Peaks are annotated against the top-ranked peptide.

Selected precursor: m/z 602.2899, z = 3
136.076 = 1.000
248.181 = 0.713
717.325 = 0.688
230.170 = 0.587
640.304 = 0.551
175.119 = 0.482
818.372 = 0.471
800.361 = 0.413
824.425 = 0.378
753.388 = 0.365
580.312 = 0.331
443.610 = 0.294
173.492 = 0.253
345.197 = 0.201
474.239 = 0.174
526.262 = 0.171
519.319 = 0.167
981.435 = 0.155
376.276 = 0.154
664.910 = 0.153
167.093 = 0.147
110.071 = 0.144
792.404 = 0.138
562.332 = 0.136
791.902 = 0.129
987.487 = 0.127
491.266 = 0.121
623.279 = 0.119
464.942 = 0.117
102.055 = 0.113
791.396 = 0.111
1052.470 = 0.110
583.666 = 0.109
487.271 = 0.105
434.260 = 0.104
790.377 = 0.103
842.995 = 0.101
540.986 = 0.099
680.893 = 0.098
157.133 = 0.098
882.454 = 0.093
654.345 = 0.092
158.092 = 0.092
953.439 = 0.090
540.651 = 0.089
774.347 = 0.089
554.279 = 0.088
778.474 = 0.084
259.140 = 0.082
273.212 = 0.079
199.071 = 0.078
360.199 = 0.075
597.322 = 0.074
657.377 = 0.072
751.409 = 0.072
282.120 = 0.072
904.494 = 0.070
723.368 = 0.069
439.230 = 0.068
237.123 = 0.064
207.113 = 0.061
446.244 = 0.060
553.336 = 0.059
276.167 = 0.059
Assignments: 175.119 (y(1)+), 276.167 (y(2)+), 439.230 (y(3)+), 526.262 (y(4)+), 640.304 (y(5)+), 753.388 (y(6)+), 824.425 (y(7)+), 987.487 (y(8)+), 345.197 (b(1)+), 474.239 (b(2)+), 717.325 (b(4)+), 818.372 (b(5)+), 981.435 (b(6)+), 1052.470 (b(7)+), 158.092 (y(1)-NH3+), 259.140 (y(2)-NH3+), 623.279 (y(5)-NH3+), 800.361 (b(5)-H2O+), 446.244 (a(2)+), 790.377 (a(5)+), 953.439 (a(6)+), 102.055 (imm E), 136.076 (imm Y), 230.170 (whole tag)
Best hit: (+229.16)-DEQDTYAINSYTR (firm)
Mods: a TMT 6/10/11-plex tag on the N-terminus
Calculated monoisotopic mass: 1803.8478 Da
Error: +0.0 ppm
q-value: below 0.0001
Neutral mass: 1803.848 Da
Stretches of unproven order: Q3-D4

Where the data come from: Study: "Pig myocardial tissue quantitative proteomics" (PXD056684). Sample from Sus scrofa domesticus. Conditions of this sample: strain: Large White; material: myocardial tissue. Digestion protease: trypsin. MS2 spectra: HCD, acquired on Orbitrap Fusion.